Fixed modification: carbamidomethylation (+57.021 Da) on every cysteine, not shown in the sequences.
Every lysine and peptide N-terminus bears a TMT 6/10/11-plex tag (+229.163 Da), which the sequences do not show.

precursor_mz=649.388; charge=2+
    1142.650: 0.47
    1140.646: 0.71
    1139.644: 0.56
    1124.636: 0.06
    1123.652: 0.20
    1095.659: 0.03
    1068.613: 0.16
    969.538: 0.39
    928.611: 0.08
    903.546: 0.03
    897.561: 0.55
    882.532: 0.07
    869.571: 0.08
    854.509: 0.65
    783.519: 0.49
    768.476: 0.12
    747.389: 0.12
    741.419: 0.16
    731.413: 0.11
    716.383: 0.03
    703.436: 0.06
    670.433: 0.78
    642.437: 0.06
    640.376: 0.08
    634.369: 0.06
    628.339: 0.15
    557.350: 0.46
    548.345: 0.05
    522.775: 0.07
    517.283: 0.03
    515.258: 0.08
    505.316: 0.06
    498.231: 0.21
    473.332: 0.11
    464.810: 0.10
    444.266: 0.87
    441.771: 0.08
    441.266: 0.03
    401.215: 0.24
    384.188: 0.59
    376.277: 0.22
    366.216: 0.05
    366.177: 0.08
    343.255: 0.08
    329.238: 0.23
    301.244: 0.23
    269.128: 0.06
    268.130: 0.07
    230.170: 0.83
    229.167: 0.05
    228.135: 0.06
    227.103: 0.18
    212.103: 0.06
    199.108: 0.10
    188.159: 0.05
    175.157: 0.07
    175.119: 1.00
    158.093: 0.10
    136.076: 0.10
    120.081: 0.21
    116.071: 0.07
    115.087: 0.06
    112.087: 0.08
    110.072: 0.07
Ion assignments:
175.119: y_1
401.215: y_3
515.258: y_4
628.339: y_5
741.419: y_6
854.509: y_7
969.538: y_8
329.238: b_1
444.266: b_2
557.350: b_3
670.433: b_4
783.519: b_5
897.561: b_6
1123.652: b_8
158.093: y_1-17
384.188: y_3-17
498.231: y_4-17
301.244: a_1
642.437: a_4
869.571: a_6
1095.659: a_8
640.376: precursor-18^2
199.108: internal-PE-28
212.103: internal-NP
227.103: internal-PE
228.135: internal-LN
112.087: Imm-R-17
230.170: intact tag
Candidate: VDLLLNPER
Posterior probability: 0.99
Alternatives: none in contention
Elemental formula: C55[13C]4H101N14[15N]O17; Theoretical neutral mass: 1296.7604 Da; Share of listed intensity explained: 67%; Cleavages seen: 7 of 8; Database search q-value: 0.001; Observed mass: 1296.761 Da; Cleavage: one end was not made by the enzyme; Residues whose order the peaks leave open: P7-E8

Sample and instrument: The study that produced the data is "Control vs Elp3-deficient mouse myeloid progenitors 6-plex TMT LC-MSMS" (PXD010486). Material from Mus musculus was analysed. Experimental condition: material: bone marrow myeloid progenitor cells (Lineage- Sca1- Kit+); genotypes mixed: control (Elp3 floxed) and Elp3-deficient (Elp3 floxed vav-iCre), 3 each. Proteins were subjected to digestion with trypsin. The peptides were measured on Q Exactive.